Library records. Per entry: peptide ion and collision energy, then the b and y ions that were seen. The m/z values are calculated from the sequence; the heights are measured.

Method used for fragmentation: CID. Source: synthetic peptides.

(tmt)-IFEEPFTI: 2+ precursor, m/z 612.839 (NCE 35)
<peaks>
233.150 = 21 [y2]
477.271 = 75 [y4]
490.323 = 7 [b2]
606.313 = 7 [y5]
619.365 = 7 [b3]
748.408 = 100 [b4]
992.529 = 57 [b6]
1093.577 = 7 [b7]
</peaks>

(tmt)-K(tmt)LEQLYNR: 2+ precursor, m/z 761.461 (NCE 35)
<peaks>
289.162 = 9 [y2]
452.225 = 13 [y3]
468.251 = 3 [y7(2+)]
479.310 = 30 [b4(2+)]
535.852 = 51 [b5(2+)]
565.309 = 17 [y4]
587.428 = 55 [b1]
617.384 = 38 [b6(2+)]
674.405 = 100 [b7(2+)]
693.368 = 96 [y5]
700.512 = 23 [b2]
822.410 = 23 [y6]
829.555 = 86 [b3]
935.495 = 46 [y7]
957.613 = 23 [b4]
1070.697 = 27 [b5]
1233.761 = 19 [b6]
1347.804 = 57 [b7]
</peaks>

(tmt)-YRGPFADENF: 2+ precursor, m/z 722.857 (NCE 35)
<peaks>
393.234 = 2 [b1]
409.172 = 2 [y3]
425.742 = 3 [b5(2+)]
461.261 = 4 [b6(2+)]
518.774 = 100 [b7(2+)]
549.335 = 5 [b2]
583.296 = 18 [b8(2+)]
606.356 = 1 [b3]
640.317 = 44 [b9(2+)]
839.357 = 2 [y7]
850.477 = 2 [b5]
896.378 = 2 [y8]
921.514 = 3 [b6]
1036.541 = 5 [b7]
1052.480 = 2 [y9]
1165.584 = 3 [b8]
</peaks>

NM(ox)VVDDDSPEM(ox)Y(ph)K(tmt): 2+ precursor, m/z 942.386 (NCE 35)
<peaks>
361.154 = 22 [b3]
376.276 = 12 [y1]
460.222 = 21 [b4]
540.238 = 4 [y6(2+)]
575.249 = 13 [b5]
619.305 = 14 [y2]
655.265 = 2 [y8(2+)]
690.276 = 14 [b6]
712.778 = 5 [y9(2+)]
762.312 = 11 [y10(2+)]
766.341 = 13 [y3]
805.303 = 31 [b7]
811.847 = 18 [y11(2+)]
885.364 = 16 [y12(2+)]
892.335 = 49 [b8]
895.383 = 5 [y4]
992.436 = 100 [y5]
1079.468 = 69 [y6]
1118.431 = 4 [b10]
1194.495 = 34 [y7]
1265.466 = 4 [b11]
1309.522 = 31 [y8]
1424.549 = 61 [y9]
1508.496 = 7 [b12]
1523.617 = 26 [y10]
1622.686 = 7 [y11]
</peaks>

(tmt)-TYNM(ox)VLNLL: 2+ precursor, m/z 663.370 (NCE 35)
<peaks>
245.186 = 20 [y2]
359.229 = 40 [y3]
472.313 = 20 [y4]
755.360 = 20 [b4]
854.428 = 100 [b5]
967.512 = 100 [b6]
1081.555 = 80 [b7]
</peaks>

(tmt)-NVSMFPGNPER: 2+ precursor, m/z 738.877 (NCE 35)
<peaks>
304.162 = 2 [y2]
335.169 = 2 [y6(2+)]
344.213 = 53 [b1]
401.214 = 19 [y3]
408.704 = 1 [y7(2+)]
443.282 = 43 [b2]
474.224 = 1 [y8(2+)]
515.257 = 4 [y4]
517.740 = 4 [y9(2+)]
530.314 = 37 [b3]
567.274 = 4 [y10(2+)]
572.279 = 9 [y5]
661.354 = 54 [b4]
669.331 = 71 [y6]
808.422 = 100 [b5]
816.400 = 38 [y7]
905.475 = 3 [b6]
947.440 = 22 [y8]
962.497 = 11 [b7]
1034.472 = 78 [y9]
1076.540 = 55 [b8]
1133.541 = 38 [y10]
1302.635 = 34 [b10]
</peaks>

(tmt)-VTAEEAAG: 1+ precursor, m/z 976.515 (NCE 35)
<peaks>
329.239 = 7 [b1]
430.286 = 9 [b2]
501.323 = 10 [b3]
630.366 = 34 [b4]
759.409 = 77 [b5]
830.446 = 100 [b6]
901.483 = 90 [b7]
</peaks>

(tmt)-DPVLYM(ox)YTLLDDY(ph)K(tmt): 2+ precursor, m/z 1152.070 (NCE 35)
<peaks>
345.197 = 42 [b1]
376.276 = 22 [y1]
442.250 = 7 [b2]
541.318 = 33 [b3]
619.305 = 91 [y2]
654.402 = 53 [b4]
670.323 = 1 [y8(2+)]
734.332 = 100 [y3]
743.841 = 3 [y9(2+)]
817.466 = 54 [b5]
825.372 = 2 [y10(2+)]
849.359 = 60 [y4]
881.914 = 7 [y11(2+)]
931.448 = 7 [y12(2+)]
962.443 = 55 [y5]
964.501 = 31 [b6]
979.975 = 22 [y13(2+)]
1075.527 = 51 [y6]
1127.564 = 42 [b7]
1176.575 = 34 [y7]
1228.612 = 18 [b8]
1339.638 = 37 [y8]
1341.696 = 33 [b9]
1454.780 = 33 [b10]
1486.674 = 32 [y9]
1569.807 = 45 [b11]
1649.737 = 30 [y10]
1684.834 = 45 [b12]
1762.821 = 25 [y11]
1861.890 = 9 [y12]
1927.864 = 5 [b13]
1958.942 = 57 [y13]
</peaks>